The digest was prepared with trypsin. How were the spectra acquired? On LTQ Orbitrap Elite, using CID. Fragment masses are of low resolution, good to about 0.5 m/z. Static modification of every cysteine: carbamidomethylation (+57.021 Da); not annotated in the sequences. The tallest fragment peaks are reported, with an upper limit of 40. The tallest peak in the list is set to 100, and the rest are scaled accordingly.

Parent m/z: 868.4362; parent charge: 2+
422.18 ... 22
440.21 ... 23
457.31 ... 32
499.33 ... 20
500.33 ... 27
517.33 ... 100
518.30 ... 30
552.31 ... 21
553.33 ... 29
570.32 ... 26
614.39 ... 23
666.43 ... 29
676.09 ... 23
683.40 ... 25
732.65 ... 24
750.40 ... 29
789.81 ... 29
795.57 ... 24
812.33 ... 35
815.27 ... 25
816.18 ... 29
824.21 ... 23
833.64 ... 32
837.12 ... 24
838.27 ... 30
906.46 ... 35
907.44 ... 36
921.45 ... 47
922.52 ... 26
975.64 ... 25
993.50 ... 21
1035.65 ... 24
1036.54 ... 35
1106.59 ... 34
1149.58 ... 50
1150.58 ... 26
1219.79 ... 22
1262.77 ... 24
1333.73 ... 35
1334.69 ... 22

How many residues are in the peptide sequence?
15 residues in total.

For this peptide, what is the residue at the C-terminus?
R = arginine.

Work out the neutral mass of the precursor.
1734.858 Da = 2 × (m/z − 1.00728).

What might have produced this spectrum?
SANIALIEYEDGERR
Match confidence: 99%

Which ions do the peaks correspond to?
y4 = 517.33, y11++ = 676.09, y12++ = 732.65, b5 = 457.31, b6 = 570.32, b7 = 683.40, b8 = 812.33, b9 = 975.64, y4-H2O = 499.33, y4-NH3 = 500.33, y5-H2O = 614.39, y7-NH3 = 907.44, y9-NH3 = 1149.58, b5-NH3 = 440.21, b6-H2O = 552.31, b6-NH3 = 553.33, b7-NH3 = 666.43, y4 isotope = 518.30, y9-NH3 isotope = 1150.58